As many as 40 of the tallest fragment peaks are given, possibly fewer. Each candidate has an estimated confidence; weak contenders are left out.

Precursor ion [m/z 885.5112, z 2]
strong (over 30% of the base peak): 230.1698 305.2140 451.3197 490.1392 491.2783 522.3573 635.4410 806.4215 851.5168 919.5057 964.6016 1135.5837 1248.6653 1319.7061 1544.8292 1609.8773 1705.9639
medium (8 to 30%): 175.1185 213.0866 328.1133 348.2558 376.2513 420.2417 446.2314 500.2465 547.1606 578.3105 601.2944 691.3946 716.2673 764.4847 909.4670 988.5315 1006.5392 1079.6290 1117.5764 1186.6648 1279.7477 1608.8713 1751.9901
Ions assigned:
y1 +K(tmtpro)	451.3197
y2 +A	522.3573
y3 +L	635.4410
y4 +E	764.4847
y5 +S	851.5168
y6 +L	964.6016
y7 +D	1079.6290
y9 +SL	1279.7477
b1 +(tmtpro)-A	376.2513
b2 +D	491.2783
b3 +S	578.3105
b4 +L	691.3946
b5 +D	806.4215
b6 +L	919.5057
b7 +S	1006.5392
b8 +E	1135.5837
b9 +L	1248.6653
b10 +A	1319.7061
b7-H2O	988.5315
b8-H2O	1117.5764
a1	348.2558
cleaved tag	305.2140
Rank 1: (tmtpro)-ADSLDLSELAK(tmtpro)
Estimated confidence: secure
Modifications: a TMTpro tag on the N-terminus and a TMTpro tag on K11
Molecular formula: C65[13C]14H134N14[15N]4O26
Theoretical neutral mass: 1769.0068 Da
Mass error: +0.6 ppm
Intensity explained: 63%
Bond coverage: 10 of 10
Observed mass: 1769.008 Da
Residues whose order the peaks leave open: none

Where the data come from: In terms of species, the sample is from Mus musculus. Cleavage enzyme: trypsin. The experiment used Orbitrap Fusion Lumos as its mass spectrometer.